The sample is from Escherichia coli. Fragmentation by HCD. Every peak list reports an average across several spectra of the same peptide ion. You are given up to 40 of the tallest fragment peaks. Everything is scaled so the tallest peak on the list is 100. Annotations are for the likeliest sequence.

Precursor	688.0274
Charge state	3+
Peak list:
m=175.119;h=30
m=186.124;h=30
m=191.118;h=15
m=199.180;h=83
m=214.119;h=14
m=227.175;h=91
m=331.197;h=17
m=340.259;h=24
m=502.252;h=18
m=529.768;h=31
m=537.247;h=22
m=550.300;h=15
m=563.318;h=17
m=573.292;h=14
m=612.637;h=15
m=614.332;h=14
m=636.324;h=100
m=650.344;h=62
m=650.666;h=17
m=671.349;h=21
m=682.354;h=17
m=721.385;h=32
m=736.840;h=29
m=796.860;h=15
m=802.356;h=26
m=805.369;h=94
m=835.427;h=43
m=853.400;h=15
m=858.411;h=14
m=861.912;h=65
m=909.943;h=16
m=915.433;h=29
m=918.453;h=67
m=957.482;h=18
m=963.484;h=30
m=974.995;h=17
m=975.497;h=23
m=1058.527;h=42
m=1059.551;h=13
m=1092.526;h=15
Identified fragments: 175.119 is y1 | 199.180 is a2 | 227.175 is b2 | 340.259 is b3 | 550.300 is b9^2 | 563.318 is y5 | 612.637 is y16^3 | 614.332 is b10^2 | 650.344 is y6 | 671.349 is b11^2 | 682.354 is precursor-NH3^3 | 721.385 is y7 | 736.840 is y13^2 | 796.860 is y14-NH3^2 | 805.369 is y14^2 | 835.427 is y8 | 853.400 is y15-NH3^2 | 861.912 is y15^2 | 909.943 is y16-NH3^2 | 918.453 is y16^2 | 963.484 is y9 | 974.995 is y17^2 | 975.497 is y17^2 iso1 | 1092.526 is y10
ID: ILILHADH[+57.0215]EQNASTSTVR (fair) or ILILH[+57.0215]ADHEQNASTSTVR (speculative) or ILILHAD[+57.0215]HEQNASTSTVR (speculative)
Protein: Citrate synthase (gltA, P0ABH7) | Residues: 223-240 | Organism: Escherichia coli